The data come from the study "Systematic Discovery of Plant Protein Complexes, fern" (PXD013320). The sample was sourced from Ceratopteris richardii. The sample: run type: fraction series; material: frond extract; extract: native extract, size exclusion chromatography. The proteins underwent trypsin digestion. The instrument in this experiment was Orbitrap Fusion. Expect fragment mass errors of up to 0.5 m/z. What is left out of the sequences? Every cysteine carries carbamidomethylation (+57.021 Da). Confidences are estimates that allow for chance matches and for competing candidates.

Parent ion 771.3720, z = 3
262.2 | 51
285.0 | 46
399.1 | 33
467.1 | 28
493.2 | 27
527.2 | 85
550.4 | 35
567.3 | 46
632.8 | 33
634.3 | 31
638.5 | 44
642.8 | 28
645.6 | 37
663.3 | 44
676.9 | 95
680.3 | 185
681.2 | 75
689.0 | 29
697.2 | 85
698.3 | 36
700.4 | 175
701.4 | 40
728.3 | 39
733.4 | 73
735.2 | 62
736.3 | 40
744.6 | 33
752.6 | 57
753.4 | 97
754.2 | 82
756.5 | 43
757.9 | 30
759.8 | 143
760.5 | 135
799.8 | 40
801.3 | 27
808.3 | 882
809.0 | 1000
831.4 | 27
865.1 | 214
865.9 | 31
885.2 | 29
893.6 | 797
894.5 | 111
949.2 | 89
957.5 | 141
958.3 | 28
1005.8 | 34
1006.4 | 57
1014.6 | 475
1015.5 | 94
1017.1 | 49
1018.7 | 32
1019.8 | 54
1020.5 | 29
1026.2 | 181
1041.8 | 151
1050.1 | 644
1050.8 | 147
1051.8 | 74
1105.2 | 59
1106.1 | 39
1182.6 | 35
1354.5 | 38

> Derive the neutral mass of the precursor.
(m/z − 1.00728) × 3 = 2311.094 Da.

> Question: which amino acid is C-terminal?
Arginine [R].

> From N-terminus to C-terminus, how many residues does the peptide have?
22 amino acid residues.

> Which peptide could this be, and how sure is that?
NVANQGLPTQNGVTHFEAGDSR (99%)

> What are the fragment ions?
y15^2+ 808.3
y17^2+ 893.6
y20^2+ 1050.1
y19^2+ 1014.6
y16^2+ 865.1
b7-NH3 680.3
b20^2+ 1026.2
y13-H2O^2+ or y20^3+ 700.4
y14^2+ 759.8
y18^2+ 957.5
y19^3+ 676.9
b7 697.2
b5 527.2
b7-NH3 13C 681.2
y2 262.2
b6-NH3 567.3
b3 285.0
b7 13C 698.3
b4 399.1
y6 634.3